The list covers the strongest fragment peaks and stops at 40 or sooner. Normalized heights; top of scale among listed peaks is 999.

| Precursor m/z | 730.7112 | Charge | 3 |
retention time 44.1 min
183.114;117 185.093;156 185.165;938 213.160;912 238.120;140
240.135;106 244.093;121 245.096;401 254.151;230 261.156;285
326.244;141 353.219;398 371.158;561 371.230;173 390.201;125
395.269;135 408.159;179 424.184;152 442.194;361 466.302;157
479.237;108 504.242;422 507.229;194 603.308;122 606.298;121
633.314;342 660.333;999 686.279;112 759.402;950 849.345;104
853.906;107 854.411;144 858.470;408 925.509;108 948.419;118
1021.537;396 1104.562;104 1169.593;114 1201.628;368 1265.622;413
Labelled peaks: 261.156 y2, 390.201 y3, 504.242 y4, 603.308 y5, 660.333 y6, 759.402 y7, 858.470 y8, 1021.537 y9, 1265.622 y11, 633.314 y11^2, 853.906 y16^2, 213.160 b2, 326.244 b3, 925.509 b10, 1169.593 b12, 1201.628 y11-CH4SO, 395.269 b4-H2O, 466.302 b5-H2O, 185.165 a2, 185.093 int PS, 244.093 int NE, 245.096 int PM[+15.9949], 371.158 int PSAD, 408.159 int PM[+15.9949]Y, 442.194 int PSADA, 507.229 int PM[+15.9949]YV, 606.298 int PM[+15.9949]YVV, 854.411 y16^2 13C
Candidates:
- VIISAPSADAPM[+15.9949]YVVGVNENK: very high
Modifications: oxidation on M12 | Calculated mass: 2189.1038 Da | Matched intensity: 84% | Bond coverage: 12 of 20 | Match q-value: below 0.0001 | From protein: Glyceraldehyde-3-phosphate dehydrogenase (FUG_LOCUS356247, A0A2H3FL45) | Position in protein: 119-139 | Organism: Gibberella zeae | Observed mass: 2189.112 Da

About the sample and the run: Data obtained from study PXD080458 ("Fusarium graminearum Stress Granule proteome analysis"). The sample derives from Fusarium graminearum. Conditions of this sample: extract: stress granule-enriched fraction. Enzymatic digestion was performed using trypsin. The instrument in this experiment was Q Exactive.